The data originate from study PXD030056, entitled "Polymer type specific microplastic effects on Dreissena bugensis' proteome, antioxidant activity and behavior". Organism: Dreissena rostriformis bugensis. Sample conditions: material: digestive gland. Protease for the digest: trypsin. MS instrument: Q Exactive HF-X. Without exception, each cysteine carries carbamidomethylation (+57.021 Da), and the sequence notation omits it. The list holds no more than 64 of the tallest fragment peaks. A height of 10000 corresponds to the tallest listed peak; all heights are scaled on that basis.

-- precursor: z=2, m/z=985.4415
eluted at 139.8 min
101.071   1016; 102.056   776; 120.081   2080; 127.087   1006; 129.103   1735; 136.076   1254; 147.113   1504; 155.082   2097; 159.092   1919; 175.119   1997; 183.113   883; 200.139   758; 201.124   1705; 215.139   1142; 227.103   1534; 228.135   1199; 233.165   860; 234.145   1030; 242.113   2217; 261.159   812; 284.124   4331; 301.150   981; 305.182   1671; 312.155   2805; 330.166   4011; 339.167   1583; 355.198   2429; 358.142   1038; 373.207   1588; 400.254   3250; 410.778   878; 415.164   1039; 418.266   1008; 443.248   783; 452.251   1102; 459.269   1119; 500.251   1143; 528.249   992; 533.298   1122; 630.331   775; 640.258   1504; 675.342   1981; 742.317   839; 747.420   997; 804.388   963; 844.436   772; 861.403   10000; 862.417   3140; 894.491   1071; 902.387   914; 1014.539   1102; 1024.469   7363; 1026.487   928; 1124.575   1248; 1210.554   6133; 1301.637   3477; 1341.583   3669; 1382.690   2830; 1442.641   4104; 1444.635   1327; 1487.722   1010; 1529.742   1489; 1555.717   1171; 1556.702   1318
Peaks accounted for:
102.056 → imm(E)
120.081 → imm(F)
127.087 → a2
155.082 → b2
159.092 → imm(W)
175.119 → y1
284.124 → b3
358.142 → internal-PEM
415.164 → b4
459.269 → y4
500.251 → a5
528.249 → b5
675.342 → y6
742.317 → b7-H2O
804.388 → y7
861.403 → y8
1210.554 → y10
1341.583 → y11
1442.641 → y12
1555.717 → y13
Top hit: GPEMLTMW(+15.99)FGESEANVR
Probability: 75%
Other contenders: GPEMLTM(+15.99)WFGESEANVR (prob. 20%)
Precursor neutral mass: 1968.868 Da